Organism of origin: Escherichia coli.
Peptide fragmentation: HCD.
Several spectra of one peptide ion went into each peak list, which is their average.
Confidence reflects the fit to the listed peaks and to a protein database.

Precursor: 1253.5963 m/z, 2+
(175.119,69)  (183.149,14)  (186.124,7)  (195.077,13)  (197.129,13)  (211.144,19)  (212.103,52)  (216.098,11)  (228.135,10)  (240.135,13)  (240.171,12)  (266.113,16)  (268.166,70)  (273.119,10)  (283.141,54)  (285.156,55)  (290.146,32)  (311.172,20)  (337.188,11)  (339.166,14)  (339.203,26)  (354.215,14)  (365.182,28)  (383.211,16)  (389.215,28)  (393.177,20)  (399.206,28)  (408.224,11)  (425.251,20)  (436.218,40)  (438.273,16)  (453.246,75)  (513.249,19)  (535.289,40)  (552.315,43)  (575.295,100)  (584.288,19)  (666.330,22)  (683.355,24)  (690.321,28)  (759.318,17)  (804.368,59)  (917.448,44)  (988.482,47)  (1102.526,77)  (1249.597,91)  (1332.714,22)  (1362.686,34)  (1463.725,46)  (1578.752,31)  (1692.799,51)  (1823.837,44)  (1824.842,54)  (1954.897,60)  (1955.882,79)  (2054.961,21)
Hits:
* AVNPAVMMNDTLFNALNDWVDR: 0.99
Modified residues: none | Share of listed intensity explained: 82% | Taxon: Escherichia coli | Stretches of unproven order: A1-N3, P4-A5
Ions assigned: y1 (175.119); internal NP (212.103); internal LN (228.135); internal PAV (268.166); y2-NH3 (273.119); internal NPA (283.141); b3 (285.156); y2 (290.146); internal VNP (311.172); b4-NH3 (365.182); y3 (389.215); internal PAVM (399.206); a5 (425.251); b5-NH3 (436.218); b5 (453.246); b6-NH3 (535.289); b6 (552.315); y4 (575.295); b7-NH3 (666.330); b7 (683.355); y5 (690.321); y6 (804.368); y7 (917.448); y8 (988.482); y9 (1102.526); y10 (1249.597); y11 (1362.686); y12 (1463.725); y13 (1578.752); y14 (1692.799); y15 (1823.837); y15 isotope (1824.842); y16 (1954.897); y16 isotope (1955.882)